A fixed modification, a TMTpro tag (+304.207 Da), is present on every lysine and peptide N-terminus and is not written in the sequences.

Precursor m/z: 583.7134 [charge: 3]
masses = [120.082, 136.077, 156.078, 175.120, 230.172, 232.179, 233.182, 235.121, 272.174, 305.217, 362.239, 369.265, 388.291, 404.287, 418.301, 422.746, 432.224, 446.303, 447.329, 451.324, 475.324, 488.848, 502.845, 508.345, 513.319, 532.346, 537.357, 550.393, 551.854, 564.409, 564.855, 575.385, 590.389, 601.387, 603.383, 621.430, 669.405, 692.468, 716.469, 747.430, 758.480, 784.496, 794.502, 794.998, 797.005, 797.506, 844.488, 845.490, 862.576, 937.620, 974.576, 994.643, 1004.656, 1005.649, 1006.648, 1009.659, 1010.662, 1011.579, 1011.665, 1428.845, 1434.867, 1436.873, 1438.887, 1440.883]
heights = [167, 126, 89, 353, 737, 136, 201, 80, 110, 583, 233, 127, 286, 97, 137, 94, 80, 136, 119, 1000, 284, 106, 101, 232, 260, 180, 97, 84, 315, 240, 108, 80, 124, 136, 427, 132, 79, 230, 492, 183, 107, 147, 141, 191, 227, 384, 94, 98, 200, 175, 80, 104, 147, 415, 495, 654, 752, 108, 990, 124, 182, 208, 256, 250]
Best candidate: EKVYIGK [0.90]
Intensity explained: 15% | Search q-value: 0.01 | Measured neutral mass: 1748.118 Da | Stretches of unproven order: E1-V3
Ion assignments:
ion	m/z
y1	451.324
y2	508.345
y3	621.430
y4	784.496
b4^2	564.855
imm. Y	136.077
tag ion	305.217

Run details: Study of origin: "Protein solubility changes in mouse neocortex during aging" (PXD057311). Taxonomy: Mus musculus. Conditions of this sample: run type: fraction series; material: neocortex; fraction: basic pH fraction 20. enzyme=trypsin. The peptide ions were fragmented by HCD; the mass spectrometer was Orbitrap Exploris 480.